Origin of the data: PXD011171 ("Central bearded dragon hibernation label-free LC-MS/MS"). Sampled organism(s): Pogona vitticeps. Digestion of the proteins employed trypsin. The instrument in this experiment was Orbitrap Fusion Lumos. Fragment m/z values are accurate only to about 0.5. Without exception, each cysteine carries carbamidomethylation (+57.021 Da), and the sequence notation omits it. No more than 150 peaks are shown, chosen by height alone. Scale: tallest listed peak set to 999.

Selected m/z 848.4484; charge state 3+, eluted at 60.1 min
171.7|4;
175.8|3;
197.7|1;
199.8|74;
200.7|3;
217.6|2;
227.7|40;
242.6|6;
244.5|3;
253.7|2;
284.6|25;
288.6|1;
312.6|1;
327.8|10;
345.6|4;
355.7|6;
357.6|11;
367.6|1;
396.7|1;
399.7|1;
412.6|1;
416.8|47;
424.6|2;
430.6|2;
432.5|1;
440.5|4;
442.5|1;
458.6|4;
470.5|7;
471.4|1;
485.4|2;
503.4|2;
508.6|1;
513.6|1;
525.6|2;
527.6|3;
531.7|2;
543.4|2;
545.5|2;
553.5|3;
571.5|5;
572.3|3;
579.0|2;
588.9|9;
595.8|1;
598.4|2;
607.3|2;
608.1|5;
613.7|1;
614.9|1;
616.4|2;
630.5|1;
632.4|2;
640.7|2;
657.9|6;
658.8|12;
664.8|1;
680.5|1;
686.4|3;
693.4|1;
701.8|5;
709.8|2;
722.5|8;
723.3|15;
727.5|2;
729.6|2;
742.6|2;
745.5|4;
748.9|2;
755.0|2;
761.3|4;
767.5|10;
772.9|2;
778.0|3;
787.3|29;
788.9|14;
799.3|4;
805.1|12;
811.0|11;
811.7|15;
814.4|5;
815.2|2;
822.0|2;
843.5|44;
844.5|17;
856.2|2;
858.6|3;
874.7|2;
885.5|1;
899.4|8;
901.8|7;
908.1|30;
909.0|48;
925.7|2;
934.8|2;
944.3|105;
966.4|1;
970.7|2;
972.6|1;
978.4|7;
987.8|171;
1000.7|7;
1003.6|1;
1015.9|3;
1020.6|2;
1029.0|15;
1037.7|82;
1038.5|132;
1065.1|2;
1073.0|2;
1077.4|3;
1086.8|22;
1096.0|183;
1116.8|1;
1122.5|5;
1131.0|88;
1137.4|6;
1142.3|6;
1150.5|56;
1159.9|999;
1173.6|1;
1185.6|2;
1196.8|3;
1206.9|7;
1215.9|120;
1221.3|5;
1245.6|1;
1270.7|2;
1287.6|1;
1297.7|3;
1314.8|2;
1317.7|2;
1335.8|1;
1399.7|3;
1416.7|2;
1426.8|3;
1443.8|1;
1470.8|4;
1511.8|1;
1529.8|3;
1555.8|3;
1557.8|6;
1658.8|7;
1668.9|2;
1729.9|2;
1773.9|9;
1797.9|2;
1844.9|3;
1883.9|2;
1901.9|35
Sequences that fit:
  ILGADTSAELEETGRVLSIGDGIAR | strong, 90%
PTMs: none
Elemental formula: C107H183N31O40
Theoretical neutral mass: 2542.3239 Da
Error: -0.2 ppm
Intensity explained: 14%
Bond coverage: 6 of 24
Protein match: ATP synthase subunit alpha (ATP5F1A, A0ABM5FUJ3)
Taxon: Pogona vitticeps
Measured neutral mass: 2542.323 Da
Residues the ladder does not order: L2-G3, A4-D5, T6-A8, E11-R25
Fragment assignments:
mz,ion
787.3,y15++
843.5,y16++ +L
908.1,y17++ +E
1037.7,y20++ +TSA
1131.0,y22++ +AD
1215.9,y24++ +LG